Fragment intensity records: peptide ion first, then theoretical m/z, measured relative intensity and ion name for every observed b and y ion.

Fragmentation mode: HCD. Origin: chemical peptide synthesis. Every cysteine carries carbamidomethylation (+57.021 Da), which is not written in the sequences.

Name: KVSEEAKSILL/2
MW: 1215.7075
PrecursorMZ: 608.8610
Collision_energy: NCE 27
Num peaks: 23
132.102 5 y1
228.171 22 b2
245.186 52 y2
315.203 6 b3
358.270 3 y3
386.714 3 b7 2+
430.230 5 b8 2+
444.245 8 b4
445.302 2 y4
486.772 42 b9 2+
543.314 100 b10 2+
573.288 12 b5
573.397 9 y5
644.325 26 b6
644.434 11 y6
772.420 30 b7
773.477 12 y7
859.452 15 b8
902.519 8 y8
972.536 45 b9
989.551 83 y9
1085.620 6 b10
1088.620 30 y10

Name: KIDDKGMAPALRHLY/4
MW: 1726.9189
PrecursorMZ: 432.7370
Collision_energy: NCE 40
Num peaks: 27
182.081 80 y1
242.186 6 b2
295.165 22 y2
343.180 2 b10 3+
351.208 4 y5 2+
357.213 24 b3
386.727 5 y6 2+
432.224 17 y3
435.253 79 y7 2+
470.772 21 y8 2+
472.240 23 b4
496.254 2 y13 3+
514.266 2 b10 2+
564.803 7 y10 2+
588.325 27 y4
600.335 6 b5
628.850 5 y11 2+
648.858 6 b12 2+
657.357 4 b6
701.409 39 y5
772.446 62 y6
859.434 3 b8
869.499 100 y7
940.536 25 y8
1071.577 5 y9
1128.598 10 y10
1140.608 2 b11

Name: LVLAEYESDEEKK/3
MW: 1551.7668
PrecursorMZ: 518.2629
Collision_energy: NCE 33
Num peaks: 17
147.113 44 y1
213.160 100 b2
275.208 29 y2
326.244 7 b3
368.180 6 y6 2+
404.250 9 y3
514.233 35 y8 2+
533.293 24 y4
578.754 32 y9 2+
614.272 60 y10 2+
670.814 73 y11 2+
720.349 19 y12 2+
735.352 65 y6
864.395 56 y7
1027.458 59 y8
1156.500 40 y9
1227.538 23 y10

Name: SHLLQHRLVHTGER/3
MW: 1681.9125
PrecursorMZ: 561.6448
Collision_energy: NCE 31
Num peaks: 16
175.119 4 y1
225.098 35 b2
338.182 12 b3
436.746 2 b7 2+
451.266 1 b4
462.231 1 y4
484.275 3 y8 2+
493.288 1 b8 2+
542.822 3 b9 2+
552.805 10 y9 2+
599.290 2 y5
611.352 1 b10 2+
616.834 15 y10 2+
673.376 53 y11 2+
729.918 100 y12 2+
754.908 3 b13 2+

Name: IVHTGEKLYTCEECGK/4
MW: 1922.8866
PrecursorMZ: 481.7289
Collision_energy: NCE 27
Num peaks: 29
147.113 33 y1
204.134 35 y2
213.160 13 b2
247.107 4 y4 2+
319.169 3 b6 2+
350.219 22 b3
364.165 85 y3
381.545 10 b10 3+
391.644 15 y6 2+
442.168 7 y7 2+
451.266 7 b4
493.208 100 y4
521.290 28 b9 2+
571.252 27 y14 3+
571.814 45 b10 2+
604.275 42 y15 3+
622.250 100 y5
637.330 7 b6
644.289 26 y10 2+
651.829 29 b11 2+
716.350 15 b12 2+
737.321 8 y12 2+
765.425 7 b7
780.872 3 b13 2+
782.281 33 y6
787.845 30 y13 2+
878.509 4 b8
883.328 6 y7
1041.573 4 b9

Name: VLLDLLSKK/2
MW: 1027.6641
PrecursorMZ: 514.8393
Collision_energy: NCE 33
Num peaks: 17
147.113 4 y1
213.160 50 b2
275.208 5 y2
294.708 1 y5 2+
326.244 2 b3
352.221 1 y6 2+
362.240 12 y3
408.763 14 y7 2+
441.271 5 b4
465.305 23 y8 2+
475.324 8 y4
554.355 2 b5
588.408 17 y5
667.439 1 b6
703.435 37 y6
816.519 100 y7
929.603 19 y8

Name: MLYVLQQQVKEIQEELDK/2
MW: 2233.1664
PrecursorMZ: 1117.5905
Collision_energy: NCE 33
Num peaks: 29
147.113 15 y1
245.132 44 b2
262.140 20 y2
375.224 17 y3
408.195 100 b3
504.266 21 y4
507.264 42 b4
620.348 15 b5
633.309 24 y5
680.868 4 b11 2+
748.406 5 b6
761.368 20 y6
864.462 20 y14 2+
874.452 18 y7
876.465 4 b7
913.997 11 y15 2+
995.528 19 y16 2+
1003.494 23 y8
1004.523 13 b8
1103.592 12 b9
1131.589 28 y9
1230.658 21 y10
1231.687 14 b10
1358.716 12 y11
1360.729 12 b11
1473.813 4 b12
1486.775 14 y12
1614.833 12 y13
1727.917 6 y14

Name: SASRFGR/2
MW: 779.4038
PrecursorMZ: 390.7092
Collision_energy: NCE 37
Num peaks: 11
159.076 79 b2
175.119 83 y1
232.140 28 y2
246.108 2 b3
268.159 4 y4 2+
311.675 12 y5 2+
347.193 13 y6 2+
379.209 100 y3
402.210 22 b4
549.278 2 b5
622.342 3 y5

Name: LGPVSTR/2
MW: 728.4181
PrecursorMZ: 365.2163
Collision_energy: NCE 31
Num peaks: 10
171.113 11 b2
175.119 14 y1
268.166 2 b3
276.167 3 y2
280.164 100 y5 2+
308.674 8 y6 2+
363.199 79 y3
462.267 58 y4
559.320 38 y5
616.341 70 y6

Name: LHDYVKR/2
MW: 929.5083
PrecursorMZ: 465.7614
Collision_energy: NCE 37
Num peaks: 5
175.119 56 y1
251.150 42 b2
409.219 84 y6 2+
565.346 57 y4
680.373 100 y5

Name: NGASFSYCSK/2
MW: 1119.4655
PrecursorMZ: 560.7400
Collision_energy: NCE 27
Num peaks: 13
147.113 19 y1
172.072 30 b2
234.145 12 y2
243.109 36 b3
330.141 6 b4
394.175 13 y3
503.719 3 y9 2+
557.239 19 y4
644.271 43 y5
791.339 41 y6
878.371 100 y7
949.408 14 y8
1006.430 22 y9

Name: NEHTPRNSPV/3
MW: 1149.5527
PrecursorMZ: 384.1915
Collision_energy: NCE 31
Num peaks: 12
118.086 1 y1
215.139 15 y2
244.093 6 b2
368.180 5 b6 2+
381.152 12 b3
425.202 31 b7 2+
468.718 100 b8 2+
482.199 8 b4
517.244 1 b9 2+
669.368 4 y6
770.416 2 y7
849.396 3 b7